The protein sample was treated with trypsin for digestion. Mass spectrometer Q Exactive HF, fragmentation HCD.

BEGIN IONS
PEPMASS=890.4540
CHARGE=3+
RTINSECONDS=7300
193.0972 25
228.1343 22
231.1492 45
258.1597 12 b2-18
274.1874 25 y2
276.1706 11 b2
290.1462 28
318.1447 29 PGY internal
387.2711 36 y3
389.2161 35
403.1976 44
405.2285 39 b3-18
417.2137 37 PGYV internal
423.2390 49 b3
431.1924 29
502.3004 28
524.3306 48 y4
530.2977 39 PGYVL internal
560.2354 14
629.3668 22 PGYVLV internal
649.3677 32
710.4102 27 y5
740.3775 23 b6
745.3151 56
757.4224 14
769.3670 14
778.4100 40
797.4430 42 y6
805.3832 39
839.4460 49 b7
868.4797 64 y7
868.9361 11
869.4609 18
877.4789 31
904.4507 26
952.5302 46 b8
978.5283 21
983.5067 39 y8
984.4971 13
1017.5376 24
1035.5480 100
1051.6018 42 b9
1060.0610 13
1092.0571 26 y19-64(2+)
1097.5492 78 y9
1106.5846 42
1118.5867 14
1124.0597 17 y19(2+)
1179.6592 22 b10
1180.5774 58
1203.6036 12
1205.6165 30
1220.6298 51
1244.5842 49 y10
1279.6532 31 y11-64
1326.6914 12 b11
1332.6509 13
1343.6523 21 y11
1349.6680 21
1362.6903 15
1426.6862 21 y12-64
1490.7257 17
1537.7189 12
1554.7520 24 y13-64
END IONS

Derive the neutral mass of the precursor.
2668.340 Da. Working: subtract the proton mass 1.00728 from the m/z, then multiply by 3.

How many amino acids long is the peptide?
22 residues.

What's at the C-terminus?
R, arginine.

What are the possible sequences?
KFFPGYVLVQM[Oxidation]VM[Oxidation]NDASWHLVR (confidence 0.99)